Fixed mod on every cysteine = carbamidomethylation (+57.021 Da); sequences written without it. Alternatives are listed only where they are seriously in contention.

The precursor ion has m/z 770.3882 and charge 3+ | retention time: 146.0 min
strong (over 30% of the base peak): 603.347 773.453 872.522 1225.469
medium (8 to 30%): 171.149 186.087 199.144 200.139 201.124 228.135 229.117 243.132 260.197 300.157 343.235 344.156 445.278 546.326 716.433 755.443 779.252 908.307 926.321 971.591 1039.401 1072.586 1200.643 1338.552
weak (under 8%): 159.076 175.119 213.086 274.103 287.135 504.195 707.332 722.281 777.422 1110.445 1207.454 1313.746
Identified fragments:
ion	m/z
y2	260.20
y4	445.28
y5	546.33
y6	603.35
y7	716.43
y8	773.45
y9	872.52
y10	971.59
b3	274.10
b5	504.20
b7	779.25
b8	926.32
b9	1039.40
b10	1110.45
b11	1225.47
b12	1338.55
y8-H2O	755.44
b8-H2O	908.31
b11-H2O	1207.45
internal GT	159.08
internal VV-CO	171.15
internal GQ	186.09
internal VV	199.14
internal DL-CO	201.12
internal GLG	228.14
internal DL	229.12
internal TGQ	287.14
internal IAD	300.16
internal GTGQ	344.16
Best candidate: SGETEDCFIADLVVGLGTGQIK, 99%
Chemical formula: C99H161N25O36S
Theoretical neutral mass: 2308.1257 Da
Matched intensity: 85%
Backbone bonds with an ion: 15 of 21
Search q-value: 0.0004
Neutral mass: 2308.143 Da
Order not fixed by the main ion series: S1-E3, T4-E5, D6-C7, G19-Q20, I21-K22

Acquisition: The digesting enzyme was trypsin. Recorded on Q Exactive.